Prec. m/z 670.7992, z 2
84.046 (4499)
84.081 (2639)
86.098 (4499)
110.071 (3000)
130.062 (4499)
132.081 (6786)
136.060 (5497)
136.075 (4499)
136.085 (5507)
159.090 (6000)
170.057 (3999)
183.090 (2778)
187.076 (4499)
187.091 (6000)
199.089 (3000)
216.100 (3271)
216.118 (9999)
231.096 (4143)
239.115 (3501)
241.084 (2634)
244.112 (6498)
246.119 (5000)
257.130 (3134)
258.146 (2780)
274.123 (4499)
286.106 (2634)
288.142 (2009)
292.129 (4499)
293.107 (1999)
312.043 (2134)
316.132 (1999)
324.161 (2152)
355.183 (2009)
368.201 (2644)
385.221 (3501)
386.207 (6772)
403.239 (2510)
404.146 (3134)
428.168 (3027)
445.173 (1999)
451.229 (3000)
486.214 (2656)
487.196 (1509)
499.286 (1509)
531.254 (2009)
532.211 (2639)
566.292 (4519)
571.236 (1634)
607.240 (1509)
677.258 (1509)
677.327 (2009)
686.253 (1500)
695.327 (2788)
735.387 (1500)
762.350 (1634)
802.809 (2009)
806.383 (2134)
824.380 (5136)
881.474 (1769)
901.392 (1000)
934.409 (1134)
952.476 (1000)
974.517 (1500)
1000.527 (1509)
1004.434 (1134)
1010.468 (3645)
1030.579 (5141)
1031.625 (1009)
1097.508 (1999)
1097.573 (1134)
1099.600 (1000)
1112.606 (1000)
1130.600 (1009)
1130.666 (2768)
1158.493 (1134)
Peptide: GWSWEEYQQK (very high, 99%)
Mods: none | Formula: C62H81N15O19 | Precursor mass error: +0.4 ppm | Bonds covered: 6 of 9 | Protein's organism: Klebsiella pneumoniae | Neutral mass: 1339.584 Da
Identified fragments: 403.239 (y3), 566.292 (y4), 695.327 (y5), 824.380 (y6), 1010.468 (y7), 1097.508 (y8), 244.112 (b2), 258.146 (y2-NH3), 385.221 (y3-H2O), 386.207 (y3-NH3), 677.327 (y5-H2O), 806.383 (y6-H2O), 216.118 (a2), 445.173 (internal WEE), 84.046 (E-H2O immonium), 84.081 (K-NH3 immonium), 136.075 (Y immonium), 159.090 (W immonium)

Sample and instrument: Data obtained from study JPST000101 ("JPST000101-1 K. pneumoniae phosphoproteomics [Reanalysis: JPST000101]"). This sample is of Klebsiella pneumoniae origin. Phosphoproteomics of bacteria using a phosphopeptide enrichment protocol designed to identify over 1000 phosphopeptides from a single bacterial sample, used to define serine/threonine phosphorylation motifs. enzyme=trypsin. Spectra were acquired on TripleTOF 5600.